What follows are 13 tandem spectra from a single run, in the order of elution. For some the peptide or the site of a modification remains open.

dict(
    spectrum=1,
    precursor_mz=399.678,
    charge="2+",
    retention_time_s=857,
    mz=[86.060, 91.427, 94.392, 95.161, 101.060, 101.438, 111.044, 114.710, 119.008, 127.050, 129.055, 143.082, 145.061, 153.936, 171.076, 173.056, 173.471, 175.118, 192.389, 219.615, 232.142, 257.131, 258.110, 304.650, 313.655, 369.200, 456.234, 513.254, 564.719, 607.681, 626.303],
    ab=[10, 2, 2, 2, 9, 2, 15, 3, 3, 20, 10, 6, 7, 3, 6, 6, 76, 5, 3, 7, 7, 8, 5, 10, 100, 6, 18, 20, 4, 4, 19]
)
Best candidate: GDP(+15.99)GSHGR
Confidence: 0.90
Peak assignments: [(143.082, "internal P(+15.99)G-CO"), (145.061, "a2"), (171.076, "internal P(+15.99)G"), (173.056, "b2"), (175.118, "y1"), (219.615, "y4-H2O^2"), (232.142, "y2"), (257.131, "y5^2"), (258.110, "a3"), (304.650, "y6-H2O^2"), (313.655, "y6^2"), (369.200, "y3"), (456.234, "y4"), (513.254, "y5"), (626.303, "y6")]

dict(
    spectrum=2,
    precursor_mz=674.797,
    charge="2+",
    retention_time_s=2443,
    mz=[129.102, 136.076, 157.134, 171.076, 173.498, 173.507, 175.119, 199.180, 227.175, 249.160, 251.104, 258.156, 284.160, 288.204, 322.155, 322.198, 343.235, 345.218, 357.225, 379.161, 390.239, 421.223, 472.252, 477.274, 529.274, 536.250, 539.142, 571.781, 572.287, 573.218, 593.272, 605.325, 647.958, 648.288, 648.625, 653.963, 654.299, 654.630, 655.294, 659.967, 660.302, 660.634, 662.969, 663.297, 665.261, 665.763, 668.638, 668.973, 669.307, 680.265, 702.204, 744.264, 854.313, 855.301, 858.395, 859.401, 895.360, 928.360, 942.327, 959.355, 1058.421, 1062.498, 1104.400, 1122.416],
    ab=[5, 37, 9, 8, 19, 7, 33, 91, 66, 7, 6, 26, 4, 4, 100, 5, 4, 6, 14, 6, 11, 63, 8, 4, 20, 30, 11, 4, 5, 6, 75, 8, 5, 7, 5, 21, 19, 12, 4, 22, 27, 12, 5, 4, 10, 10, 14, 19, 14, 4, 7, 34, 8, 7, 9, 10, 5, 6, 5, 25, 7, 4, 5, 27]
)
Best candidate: ILYSQC(+47.98)GDVM(+15.99)R
Confidence: 0.90
Peak assignments: [(136.076, "imm(Y)"), (175.119, "y1"), (199.180, "a2"), (227.175, "b2"), (251.104, "internal YS"), (258.156, "y2-CH4SO"), (322.155, "y2"), (357.225, "y3-CH4SO"), (379.161, "internal YSQ"), (390.239, "b3"), (421.223, "y3"), (472.252, "y4-CH4SO"), (477.274, "b4"), (529.274, "y5-CH4SO"), (536.250, "y4"), (593.272, "y5"), (605.325, "b5"), (680.265, "y6-CH4SO"), (744.264, "y6"), (854.313, "y7-H2O"), (855.301, "y7-NH3"), (895.360, "y8-CH4SO"), (942.327, "y8-NH3"), (959.355, "y8"), (1058.421, "y9-CH4SO"), (1104.400, "y9-H2O"), (1122.416, "y9")]

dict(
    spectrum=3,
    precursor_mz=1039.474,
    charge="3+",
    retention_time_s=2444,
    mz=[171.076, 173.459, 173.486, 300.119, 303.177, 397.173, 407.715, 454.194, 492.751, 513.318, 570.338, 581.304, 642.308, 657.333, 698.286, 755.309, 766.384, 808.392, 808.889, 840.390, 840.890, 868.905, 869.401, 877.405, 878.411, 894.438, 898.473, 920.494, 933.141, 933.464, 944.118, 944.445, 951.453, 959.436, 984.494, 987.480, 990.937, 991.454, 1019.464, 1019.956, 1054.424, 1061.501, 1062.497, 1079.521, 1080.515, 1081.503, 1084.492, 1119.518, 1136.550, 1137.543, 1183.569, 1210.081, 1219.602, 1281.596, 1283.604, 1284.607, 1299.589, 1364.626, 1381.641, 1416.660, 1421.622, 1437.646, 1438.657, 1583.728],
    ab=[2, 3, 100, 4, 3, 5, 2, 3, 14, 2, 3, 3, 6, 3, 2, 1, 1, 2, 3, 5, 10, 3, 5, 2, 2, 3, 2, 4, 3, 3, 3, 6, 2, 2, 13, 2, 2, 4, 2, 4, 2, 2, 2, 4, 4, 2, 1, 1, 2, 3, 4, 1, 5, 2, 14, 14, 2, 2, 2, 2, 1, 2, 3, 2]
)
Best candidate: GPQGLQGQQGGAGPM(+15.99)GPP(+15.99)GEP(+15.99)GEP(+15.99)GPM(+15.99)GPIGAR
Confidence: 0.25
Not ruled out: GPQGLQGQQGGAGPM(+15.99)GPP(+15.99)GEP(+15.99)GEP(+15.99)GP(+15.99)MGPIGAR [0.05]; GPQGLQGQQGGAGP(+15.99)MGPP(+15.99)GEP(+15.99)GEP(+15.99)GP(+15.99)MGPIGAR [0.05]
Peak assignments (best match): [(300.119, "internal P(+15.99)GE"), (303.177, "y3"), (397.173, "internal PP(+15.99)GE"), (407.715, "y8^2"), (492.751, "y10^2"), (513.318, "y5"), (570.338, "y6"), (581.304, "b6"), (642.308, "y13^2"), (766.384, "b8"), (808.392, "y17-CH4SO^2"), (808.889, "y17-CH4SO^2 13C"), (840.390, "y17^2"), (840.890, "y17^2 13C"), (868.905, "y18^2"), (869.401, "y18^2 13C"), (877.405, "b9-NH3"), (878.411, "b9-NH3 13C"), (894.438, "b9"), (920.494, "y10-CH4SO"), (933.464, "b10-H2O"), (951.453, "b10"), (984.494, "y10"), (990.937, "y20^2"), (991.454, "b11-NH3"), (1019.464, "y21^2"), (1061.501, "b12-H2O"), (1062.497, "b12-NH3"), (1079.521, "b12"), (1080.515, "b12 13C"), (1119.518, "b13-NH3"), (1136.550, "b13"), (1219.602, "y13-CH4SO"), (1283.604, "y13"), (1284.607, "y13 13C"), (1437.646, "b16"), (1438.657, "b16 13C")]

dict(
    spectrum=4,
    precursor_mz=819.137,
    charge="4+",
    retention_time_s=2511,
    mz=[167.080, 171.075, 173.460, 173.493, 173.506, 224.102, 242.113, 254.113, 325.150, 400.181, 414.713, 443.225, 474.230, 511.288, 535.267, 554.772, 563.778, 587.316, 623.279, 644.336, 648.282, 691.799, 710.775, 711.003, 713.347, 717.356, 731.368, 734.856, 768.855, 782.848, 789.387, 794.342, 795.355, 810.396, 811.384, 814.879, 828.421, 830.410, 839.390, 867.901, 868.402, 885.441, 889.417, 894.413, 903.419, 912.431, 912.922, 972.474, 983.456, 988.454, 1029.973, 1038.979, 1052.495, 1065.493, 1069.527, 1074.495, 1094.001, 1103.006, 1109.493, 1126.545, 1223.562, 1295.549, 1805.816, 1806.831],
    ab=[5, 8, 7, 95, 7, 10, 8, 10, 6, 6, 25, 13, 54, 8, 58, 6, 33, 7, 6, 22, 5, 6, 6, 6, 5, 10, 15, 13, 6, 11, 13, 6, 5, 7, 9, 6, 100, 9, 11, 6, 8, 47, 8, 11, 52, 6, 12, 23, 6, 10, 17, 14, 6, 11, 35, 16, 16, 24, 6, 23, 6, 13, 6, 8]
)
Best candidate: GPSGP(+15.99)P(+15.99)GP(+15.99)DGNKGEP(+15.99)GVLGAP(+15.99)GTAGPSGPSGLP(+15.99)GER
Confidence: 0.45
Not ruled out: GP(+15.99)SGP(+15.99)P(+15.99)GPDGNKGEP(+15.99)GVLGAP(+15.99)GTAGPSGPSGLP(+15.99)GER [0.10]; GP(+15.99)SGPP(+15.99)GP(+15.99)DGNKGEP(+15.99)GVLGAP(+15.99)GTAGPSGPSGLP(+15.99)GER [0.10]
Peak assignments (best match): [(171.075, "internal GP(+15.99)"), (224.102, "b3-H2O"), (242.113, "b3"), (400.181, "internal P(+15.99)GTAG"), (414.713, "y8^2"), (443.225, "y9^2"), (474.230, "y4"), (511.288, "internal P(+15.99)GVLGA"), (535.267, "y11^2"), (554.772, "y12-H2O^2"), (563.778, "y12^2"), (587.316, "y5"), (644.336, "y6"), (648.282, "b14^2"), (731.368, "y7"), (734.856, "y16^2"), (782.848, "b17^2"), (814.879, "parent-NH3^4"), (828.421, "y8"), (839.390, "b18^2"), (867.901, "b19^2"), (868.402, "b19^2 13C"), (885.441, "y9"), (894.413, "b20-H2O^2"), (903.419, "b20^2"), (972.474, "y10"), (988.454, "b22^2"), (1029.973, "b23-H2O^2"), (1038.979, "b23^2"), (1052.495, "y11-NH3"), (1065.493, "b24-H2O^2"), (1069.527, "y11"), (1074.495, "b24^2"), (1094.001, "b25-H2O^2"), (1103.006, "b25^2"), (1109.493, "b12"), (1126.545, "y12"), (1223.562, "b28^2"), (1295.549, "b14"), (1805.816, "b20"), (1806.831, "b20 13C")]

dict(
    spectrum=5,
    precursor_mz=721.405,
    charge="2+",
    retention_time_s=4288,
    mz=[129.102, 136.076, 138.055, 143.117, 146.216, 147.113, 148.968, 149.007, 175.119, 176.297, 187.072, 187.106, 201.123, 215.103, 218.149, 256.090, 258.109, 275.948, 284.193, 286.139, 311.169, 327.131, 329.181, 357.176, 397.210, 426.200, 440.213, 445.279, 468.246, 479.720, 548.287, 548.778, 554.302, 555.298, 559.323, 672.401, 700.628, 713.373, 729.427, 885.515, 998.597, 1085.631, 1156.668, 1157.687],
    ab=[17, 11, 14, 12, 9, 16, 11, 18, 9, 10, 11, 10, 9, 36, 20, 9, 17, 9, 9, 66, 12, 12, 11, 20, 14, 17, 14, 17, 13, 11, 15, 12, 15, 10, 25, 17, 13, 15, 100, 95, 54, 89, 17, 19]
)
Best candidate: VDAASLK(+27.99)GLNNLAK
Confidence: 0.90
Peak assignments: [(129.102, "y1-H2O"), (147.113, "y1"), (187.072, "internal DA"), (187.106, "a2"), (201.123, "y2-NH3"), (215.103, "b2"), (218.149, "y2"), (258.109, "internal DAA"), (286.139, "b3"), (329.181, "a4"), (357.176, "b4"), (426.200, "b5-H2O"), (445.279, "y4"), (559.323, "y5"), (672.401, "y6"), (729.427, "y7"), (885.515, "y8"), (998.597, "y9"), (1085.631, "y10"), (1156.668, "y11")]

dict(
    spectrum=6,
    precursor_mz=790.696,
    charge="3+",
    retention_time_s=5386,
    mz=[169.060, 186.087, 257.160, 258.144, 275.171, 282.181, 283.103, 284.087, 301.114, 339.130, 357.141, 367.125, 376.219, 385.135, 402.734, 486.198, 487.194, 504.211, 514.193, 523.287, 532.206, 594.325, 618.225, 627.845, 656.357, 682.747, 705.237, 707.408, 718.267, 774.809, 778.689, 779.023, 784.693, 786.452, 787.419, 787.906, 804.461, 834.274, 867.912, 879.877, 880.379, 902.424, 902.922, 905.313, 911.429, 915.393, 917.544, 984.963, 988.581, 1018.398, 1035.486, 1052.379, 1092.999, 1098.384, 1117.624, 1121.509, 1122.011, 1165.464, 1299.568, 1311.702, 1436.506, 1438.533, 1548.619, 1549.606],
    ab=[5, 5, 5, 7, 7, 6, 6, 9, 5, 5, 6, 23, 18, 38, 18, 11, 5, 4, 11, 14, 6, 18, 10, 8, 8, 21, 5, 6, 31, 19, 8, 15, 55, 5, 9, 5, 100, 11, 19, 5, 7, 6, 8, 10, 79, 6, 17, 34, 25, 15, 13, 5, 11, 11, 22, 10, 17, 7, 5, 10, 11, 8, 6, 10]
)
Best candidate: QGDTFSC(+58.01)M(+31.99)VGHEALPLAFTQK
Confidence: 0.90
Peak assignments: [(169.060, "b2-NH3"), (186.087, "b2"), (257.160, "y2-H2O"), (258.144, "y2-NH3"), (275.171, "y2"), (282.181, "internal ALP"), (283.103, "b3-H2O"), (284.087, "b3-NH3"), (301.114, "b3"), (376.219, "y3"), (385.135, "b4-NH3"), (402.734, "y7^2"), (523.287, "y4"), (532.206, "b5-NH3"), (594.325, "y5"), (618.225, "b11-H2O^2"), (627.845, "y11^2"), (656.357, "y12^2"), (682.747, "b12-H2O^2"), (707.408, "y6"), (718.267, "b13-H2O^2"), (774.809, "b14-H2O^2"), (784.693, "parent-H2O^3"), (786.452, "y7-H2O"), (804.461, "y7"), (867.912, "y15^2"), (879.877, "b16-H2O^2"), (880.379, "b16-H2O^2 13C"), (902.424, "y16-H2O^2"), (902.922, "y16-NH3^2"), (911.429, "y16^2"), (915.393, "b17-H2O^2"), (917.544, "y8"), (984.963, "y17^2"), (988.581, "y9"), (1035.486, "y18^2"), (1092.999, "y19^2"), (1098.384, "b10-H2O"), (1117.624, "y10"), (1121.509, "y20^2"), (1122.011, "y20^2 13C"), (1311.702, "y12"), (1436.506, "b13-NH3"), (1548.619, "b14-H2O")]

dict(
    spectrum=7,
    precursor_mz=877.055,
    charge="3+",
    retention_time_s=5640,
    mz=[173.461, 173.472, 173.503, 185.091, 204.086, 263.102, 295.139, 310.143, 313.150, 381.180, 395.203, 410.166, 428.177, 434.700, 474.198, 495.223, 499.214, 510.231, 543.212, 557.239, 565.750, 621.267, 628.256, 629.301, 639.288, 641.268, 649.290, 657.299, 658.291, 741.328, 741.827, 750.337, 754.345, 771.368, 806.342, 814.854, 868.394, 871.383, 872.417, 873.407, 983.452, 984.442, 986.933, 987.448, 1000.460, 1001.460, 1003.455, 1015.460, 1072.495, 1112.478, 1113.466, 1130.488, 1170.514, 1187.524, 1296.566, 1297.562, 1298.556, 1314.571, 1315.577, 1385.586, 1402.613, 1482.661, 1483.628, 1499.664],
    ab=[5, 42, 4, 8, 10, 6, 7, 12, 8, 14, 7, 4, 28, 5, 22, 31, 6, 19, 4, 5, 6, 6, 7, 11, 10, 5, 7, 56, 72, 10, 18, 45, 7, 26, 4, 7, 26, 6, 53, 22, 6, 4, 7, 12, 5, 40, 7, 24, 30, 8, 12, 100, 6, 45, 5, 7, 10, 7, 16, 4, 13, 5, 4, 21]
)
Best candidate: GSIHDFPNFDPSQDAETLYNAM(+31.99)K
Confidence: 0.90
Peak assignments: [(185.091, "internal PS"), (263.102, "internal DF"), (295.139, "internal PSQ-H2O"), (310.143, "y2"), (313.150, "internal PSQ"), (381.180, "y3"), (395.203, "b4"), (428.177, "internal DPSQ"), (434.700, "b8^2"), (474.198, "internal DFPN"), (495.223, "y4"), (499.214, "internal PSQDA"), (510.231, "b5"), (557.239, "b10-NH3^2"), (565.750, "b10^2"), (628.256, "internal PSQDAE"), (629.301, "a6"), (639.288, "b6-H2O"), (657.299, "b6"), (658.291, "y5"), (741.328, "y13-H2O^2"), (741.827, "y13-NH3^2"), (750.337, "y13^2"), (754.345, "b7"), (771.368, "y6"), (806.342, "b15-NH3^2"), (814.854, "b15^2"), (868.394, "b8"), (871.383, "parent-NH3^3"), (872.417, "y7"), (983.452, "y8-H2O"), (984.442, "y8-NH3"), (986.933, "y17^2"), (1001.460, "y8"), (1015.460, "b9"), (1072.495, "y9"), (1112.478, "b10-H2O"), (1113.466, "b10-NH3"), (1130.488, "b10"), (1187.524, "y10"), (1296.566, "b12-H2O"), (1297.562, "b12-H2O 13C"), (1298.556, "y11-NH3"), (1314.571, "b12"), (1315.577, "y11"), (1385.586, "y12-NH3"), (1402.613, "y12"), (1499.664, "y13")]

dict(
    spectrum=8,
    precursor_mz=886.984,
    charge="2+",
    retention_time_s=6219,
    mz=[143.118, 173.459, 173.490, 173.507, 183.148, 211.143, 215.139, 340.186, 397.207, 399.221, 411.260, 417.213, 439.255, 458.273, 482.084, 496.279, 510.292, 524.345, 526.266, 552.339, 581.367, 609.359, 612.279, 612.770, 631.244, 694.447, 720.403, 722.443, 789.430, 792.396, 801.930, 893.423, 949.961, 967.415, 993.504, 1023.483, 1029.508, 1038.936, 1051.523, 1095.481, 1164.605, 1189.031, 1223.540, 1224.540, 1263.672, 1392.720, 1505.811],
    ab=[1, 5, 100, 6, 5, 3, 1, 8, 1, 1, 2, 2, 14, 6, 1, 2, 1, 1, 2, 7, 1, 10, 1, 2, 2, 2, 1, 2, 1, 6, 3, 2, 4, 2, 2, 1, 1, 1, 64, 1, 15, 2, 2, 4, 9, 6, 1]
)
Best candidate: GIPIEVIPM(+31.99)AYVPVSR
Confidence: 0.90
Peak assignments: [(143.118, "a2"), (340.186, "internal PIE"), (439.255, "internal PIEV"), (458.273, "y4"), (510.292, "b5"), (526.266, "y9^2"), (552.339, "internal PIEVI"), (581.367, "a6"), (609.359, "b6"), (694.447, "a7"), (720.403, "y6"), (722.443, "b7"), (801.930, "y14^2"), (1051.523, "y9"), (1164.605, "y10"), (1263.672, "y11"), (1392.720, "y12"), (1505.811, "y13")]

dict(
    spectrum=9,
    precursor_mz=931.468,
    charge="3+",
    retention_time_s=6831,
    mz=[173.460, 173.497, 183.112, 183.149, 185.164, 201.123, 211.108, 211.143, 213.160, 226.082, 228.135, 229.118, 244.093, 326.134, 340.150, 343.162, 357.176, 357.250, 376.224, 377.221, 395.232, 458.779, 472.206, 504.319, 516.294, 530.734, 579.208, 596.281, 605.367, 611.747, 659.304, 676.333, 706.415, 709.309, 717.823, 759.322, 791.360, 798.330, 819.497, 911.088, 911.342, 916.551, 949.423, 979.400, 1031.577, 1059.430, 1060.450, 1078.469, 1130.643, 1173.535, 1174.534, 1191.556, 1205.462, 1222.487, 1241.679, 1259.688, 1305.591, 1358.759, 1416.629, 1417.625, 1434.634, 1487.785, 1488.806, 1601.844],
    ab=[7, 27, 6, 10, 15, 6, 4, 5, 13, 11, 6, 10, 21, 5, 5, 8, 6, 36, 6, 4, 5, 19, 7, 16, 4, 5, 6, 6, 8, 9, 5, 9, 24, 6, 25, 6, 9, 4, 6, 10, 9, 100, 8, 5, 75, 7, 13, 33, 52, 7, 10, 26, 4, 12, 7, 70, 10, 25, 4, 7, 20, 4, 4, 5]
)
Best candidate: IVYN(+0.98)NADGTEINEVEVDPITTFPLK
Confidence: 0.65
Not ruled out: IVYNN(+0.98)ADGTEINEVEVDPITTFPLK [0.30]
Peak assignments (best match): [(183.149, "internal PI-CO"), (185.164, "a2"), (201.123, "internal EV-CO"), (211.108, "internal EV-H2O"), (211.143, "internal PI"), (213.160, "b2"), (226.082, "internal NE-H2O"), (228.135, "internal IN"), (229.118, "internal EV"), (244.093, "internal NE"), (343.162, "internal NEV"), (357.176, "internal EIN"), (357.250, "y3"), (376.224, "b3"), (458.779, "y8^2"), (472.206, "internal NEVE"), (504.319, "y4"), (516.294, "y9^2"), (605.367, "y5"), (659.304, "b6-NH3"), (676.333, "b6"), (706.415, "y6"), (791.360, "b7"), (819.497, "y7"), (916.551, "y8"), (949.423, "b9"), (1031.577, "y9"), (1060.450, "b10-H2O"), (1078.469, "b10"), (1130.643, "y10"), (1173.535, "b11-H2O"), (1174.534, "b11-NH3"), (1191.556, "b11"), (1241.679, "y11-H2O"), (1259.688, "y11"), (1305.591, "b12"), (1358.759, "y12"), (1416.629, "b13-H2O"), (1417.625, "b13-NH3"), (1434.634, "b13"), (1601.844, "y14")]

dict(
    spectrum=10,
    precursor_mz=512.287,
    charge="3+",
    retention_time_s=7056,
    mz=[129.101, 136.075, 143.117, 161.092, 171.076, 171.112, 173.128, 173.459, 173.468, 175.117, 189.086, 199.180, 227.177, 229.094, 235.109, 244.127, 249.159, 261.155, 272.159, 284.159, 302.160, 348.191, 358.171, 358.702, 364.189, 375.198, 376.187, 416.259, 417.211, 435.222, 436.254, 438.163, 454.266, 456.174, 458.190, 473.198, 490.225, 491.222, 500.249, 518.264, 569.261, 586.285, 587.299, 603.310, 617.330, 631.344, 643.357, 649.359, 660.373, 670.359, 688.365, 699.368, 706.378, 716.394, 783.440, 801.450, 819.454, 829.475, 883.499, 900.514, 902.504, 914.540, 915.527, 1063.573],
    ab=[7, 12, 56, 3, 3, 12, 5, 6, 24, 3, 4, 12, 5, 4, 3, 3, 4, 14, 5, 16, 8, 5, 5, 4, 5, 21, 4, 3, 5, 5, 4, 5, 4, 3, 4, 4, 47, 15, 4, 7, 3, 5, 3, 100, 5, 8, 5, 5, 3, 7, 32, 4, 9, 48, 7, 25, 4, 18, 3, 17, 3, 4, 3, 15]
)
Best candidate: GLTSLYALILN(+0.98)NNK
Confidence: 0.75
Not ruled out: GLTSLYALILNN(+0.98)NK [0.25]
Peak assignments (best match): [(129.101, "y1-H2O"), (136.075, "imm(Y)"), (143.117, "a2"), (161.092, "internal TS-CO"), (171.076, "internal TS-H2O"), (171.112, "b2"), (189.086, "internal TS"), (199.180, "internal LI-CO"), (227.177, "internal LI"), (229.094, "internal NN"), (235.109, "internal YA"), (244.127, "y2-NH3"), (261.155, "y2"), (272.159, "b3"), (302.160, "y5^2"), (348.191, "internal LYA"), (358.171, "y3-NH3"), (358.702, "y6^2"), (364.189, "internal SLY"), (375.198, "y3"), (435.222, "internal SLYA"), (454.266, "b5-H2O"), (473.198, "y4-NH3"), (490.225, "y4"), (586.285, "y5-NH3"), (603.310, "y5"), (617.330, "b6-H2O"), (688.365, "b7-H2O"), (699.368, "y6-NH3"), (706.378, "b7"), (716.394, "y6"), (801.450, "b8-H2O"), (819.454, "b8"), (829.475, "y7"), (883.499, "y8-NH3"), (900.514, "y8"), (914.540, "b9-H2O"), (1063.573, "y9")]

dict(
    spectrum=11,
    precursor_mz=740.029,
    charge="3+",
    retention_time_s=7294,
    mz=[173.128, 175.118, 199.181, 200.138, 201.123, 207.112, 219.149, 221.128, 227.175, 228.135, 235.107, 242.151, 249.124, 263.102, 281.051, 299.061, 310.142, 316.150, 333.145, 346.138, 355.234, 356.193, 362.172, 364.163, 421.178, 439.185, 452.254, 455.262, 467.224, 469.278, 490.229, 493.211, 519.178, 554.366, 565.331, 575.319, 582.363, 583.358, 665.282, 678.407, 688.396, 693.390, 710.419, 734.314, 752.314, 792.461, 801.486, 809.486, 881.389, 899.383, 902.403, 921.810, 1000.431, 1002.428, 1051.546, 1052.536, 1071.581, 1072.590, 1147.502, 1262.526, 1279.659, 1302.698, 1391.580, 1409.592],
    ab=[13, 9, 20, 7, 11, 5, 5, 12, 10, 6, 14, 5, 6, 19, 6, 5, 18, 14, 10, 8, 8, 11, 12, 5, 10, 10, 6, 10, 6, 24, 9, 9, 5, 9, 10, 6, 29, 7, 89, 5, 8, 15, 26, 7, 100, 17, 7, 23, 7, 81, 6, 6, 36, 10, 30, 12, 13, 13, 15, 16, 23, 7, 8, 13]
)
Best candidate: ILQNIQVFDFTFSPEEM(+31.99)K
Confidence: 0.90
Peak assignments: [(199.181, "a2"), (200.138, "internal NI-CO"), (207.112, "internal FS-CO"), (221.128, "internal FT-CO"), (227.175, "b2"), (228.135, "internal NI"), (235.107, "internal FS"), (242.151, "internal LQ"), (249.124, "internal FT"), (263.102, "internal FD"), (310.142, "y2"), (333.145, "y5^2"), (355.234, "b3"), (356.193, "internal LQN"), (362.172, "internal VFD"), (421.178, "y3-H2O"), (439.185, "y3"), (452.254, "b4-NH3"), (455.262, "internal NIQV"), (469.278, "b4"), (490.229, "internal QVFD"), (519.178, "internal PEEM(+31.99)"), (554.366, "a5"), (565.331, "b5-NH3"), (582.363, "b5"), (665.282, "y5"), (693.390, "b6-NH3"), (710.419, "b6"), (752.314, "y6"), (792.461, "b7-NH3"), (809.486, "b7"), (899.383, "y7"), (1000.431, "y8"), (1071.581, "b9"), (1072.590, "b9 13C"), (1147.502, "y9"), (1262.526, "y10"), (1391.580, "y11-H2O"), (1409.592, "y11")]

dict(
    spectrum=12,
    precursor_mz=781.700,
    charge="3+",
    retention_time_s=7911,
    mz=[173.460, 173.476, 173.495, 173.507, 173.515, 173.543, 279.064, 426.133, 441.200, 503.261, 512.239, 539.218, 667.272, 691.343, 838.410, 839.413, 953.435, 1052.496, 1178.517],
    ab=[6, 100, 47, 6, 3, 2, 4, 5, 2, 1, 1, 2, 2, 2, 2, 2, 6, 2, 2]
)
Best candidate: DM(+31.99)FLQPDLDALVDFSTNNQK
Confidence: 0.40
Peak assignments: [(279.064, "b2"), (426.133, "b3"), (503.261, "y4"), (539.218, "b4"), (667.272, "b5"), (691.343, "y6"), (838.410, "y7"), (839.413, "y7 13C"), (953.435, "y8"), (1052.496, "y9"), (1178.517, "b10")]

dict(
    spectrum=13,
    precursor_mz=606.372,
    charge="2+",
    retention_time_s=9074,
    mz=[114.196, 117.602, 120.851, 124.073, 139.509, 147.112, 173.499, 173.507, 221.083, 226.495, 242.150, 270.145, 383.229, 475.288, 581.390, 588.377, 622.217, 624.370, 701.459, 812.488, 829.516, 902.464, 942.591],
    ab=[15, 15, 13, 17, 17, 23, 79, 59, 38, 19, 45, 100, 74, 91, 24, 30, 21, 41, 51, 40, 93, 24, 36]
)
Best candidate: (+27.99)-QLLQLLSQIK
Confidence: 0.90
Peak assignments: [(147.112, "y1"), (242.150, "a2"), (270.145, "b2"), (383.229, "b3"), (475.288, "y4"), (588.377, "y5"), (624.370, "b5"), (701.459, "y6"), (812.488, "y7-NH3"), (829.516, "y7"), (942.591, "y8")]

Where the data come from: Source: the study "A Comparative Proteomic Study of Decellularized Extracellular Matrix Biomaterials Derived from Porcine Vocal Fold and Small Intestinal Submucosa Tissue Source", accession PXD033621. The sample was prepared from Sus scrofa. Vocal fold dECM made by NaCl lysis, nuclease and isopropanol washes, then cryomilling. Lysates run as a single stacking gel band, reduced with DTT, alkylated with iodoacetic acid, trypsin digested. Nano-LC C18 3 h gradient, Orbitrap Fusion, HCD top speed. The sample: material: small intestinal submucosa; treatment: decellularized (commercial). The proteins had been digested by trypsin. The instrument in this experiment was Orbitrap Fusion.